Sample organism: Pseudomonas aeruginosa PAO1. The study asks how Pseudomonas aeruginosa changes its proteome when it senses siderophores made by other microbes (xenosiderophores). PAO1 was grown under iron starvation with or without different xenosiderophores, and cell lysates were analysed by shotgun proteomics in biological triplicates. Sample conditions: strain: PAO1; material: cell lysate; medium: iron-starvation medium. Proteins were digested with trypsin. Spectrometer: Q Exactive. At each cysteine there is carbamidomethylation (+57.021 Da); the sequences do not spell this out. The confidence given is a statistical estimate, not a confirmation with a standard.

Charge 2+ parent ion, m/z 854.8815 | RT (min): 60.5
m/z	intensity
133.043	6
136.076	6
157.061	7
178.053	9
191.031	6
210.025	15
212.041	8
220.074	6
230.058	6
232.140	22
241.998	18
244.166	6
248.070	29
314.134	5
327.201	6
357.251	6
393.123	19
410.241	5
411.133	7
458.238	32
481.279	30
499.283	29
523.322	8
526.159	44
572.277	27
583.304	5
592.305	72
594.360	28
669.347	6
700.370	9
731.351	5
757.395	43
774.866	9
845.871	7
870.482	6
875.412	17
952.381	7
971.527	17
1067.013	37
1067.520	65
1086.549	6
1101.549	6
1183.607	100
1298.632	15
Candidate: CSYDPDTLGKNPEGR
Certainty: very strong
PTMs: only the fixed ones | Mass error: -2.2 ppm | Share of listed intensity explained: 62% | Backbone bonds with an ion: 12 of 14 | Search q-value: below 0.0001 | Protein match: Glutamine--tRNA ligase (glnS, Q9I2U8) | Residues: 437-451 | Protein's organism: Pseudomonas aeruginosa | Observed mass: 1707.748 Da
Ions assigned: 232.14 y2 +GR, 458.24 y4 +PE, 572.28 y5 +N, 700.37 y6 +K, 757.40 y7 +G, 870.48 y8 +L, 971.53 y9 +T, 1086.55 y10 +D, 1183.61 y11 +P, 592.31 y11^2, 1298.63 y12 +D, 731.35 y13^2 +Y, 774.87 y14^2 +S, 248.07 b2 +CS, 411.13 b3 +Y, 526.16 b4 +D, 952.38 b8, 583.30 y11-18^2, 230.06 b2-18, 393.12 b3-18, 133.04 a1, 220.07 a2, 845.87 precursor-18^2, 314.13 internal-PDT, 136.08 imm Y